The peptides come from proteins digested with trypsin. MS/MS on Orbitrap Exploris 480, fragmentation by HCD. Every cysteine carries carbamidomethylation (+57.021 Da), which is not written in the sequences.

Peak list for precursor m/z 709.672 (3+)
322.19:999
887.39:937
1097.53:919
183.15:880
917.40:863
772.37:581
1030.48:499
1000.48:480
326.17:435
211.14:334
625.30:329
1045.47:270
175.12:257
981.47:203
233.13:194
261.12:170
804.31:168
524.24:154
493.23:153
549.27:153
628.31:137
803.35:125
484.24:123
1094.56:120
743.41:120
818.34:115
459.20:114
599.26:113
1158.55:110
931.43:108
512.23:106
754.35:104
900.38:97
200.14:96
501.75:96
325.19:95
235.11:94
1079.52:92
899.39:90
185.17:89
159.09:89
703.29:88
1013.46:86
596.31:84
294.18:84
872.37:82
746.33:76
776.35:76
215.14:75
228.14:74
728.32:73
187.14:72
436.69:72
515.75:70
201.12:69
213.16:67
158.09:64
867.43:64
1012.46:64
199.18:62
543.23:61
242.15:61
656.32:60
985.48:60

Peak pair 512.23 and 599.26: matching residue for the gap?
The peaks are 87.03 apart, matching serine (S) with residue mass 87.03.

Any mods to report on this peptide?
No, none to report.

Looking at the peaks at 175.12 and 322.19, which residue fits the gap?
They sit 147.07 apart, and that matches phenylalanine (F) (residue mass 147.07).

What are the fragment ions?
175.12 y1+; 322.19 y2+; 524.24 y4+; 625.30 y5+; 772.37 y6+; 887.39 y7+; 1000.48 y8+; 1097.53 y9+; 549.27 y9++; 215.14 b2+; 512.23 b4+; 599.26 b5+; 746.33 b6+; 803.35 b7+; 917.40 b8+; 459.20 b8++; 1030.48 b9+; 515.75 b9++; 158.09 y1-NH3+; 754.35 y6-H2O+; 1079.52 y9-H2O+; 728.32 b6-H2O+; 899.39 b8-H2O+; 900.38 b8-NH3+; 1012.46 b9-H2O+; 1013.46 b9-NH3+; 187.14 a2+; 484.24 a4+; 183.15 int LP-CO; 200.14 int NL-CO; 211.14 int LP; 228.14 int NL; 235.11 int SF; 325.19 int NLP; 326.17 int PLD

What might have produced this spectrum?
ITCHSFGNLPLDFTSDFR (prob. 99%)

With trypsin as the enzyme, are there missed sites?
Zero.

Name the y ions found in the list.
y1, y2, y4, y5, y6, y7, y8 and y9.

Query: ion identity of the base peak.
The signal at m/z 322.19 corresponds to y2+, namely the last 2 residues (FR), charge 1+.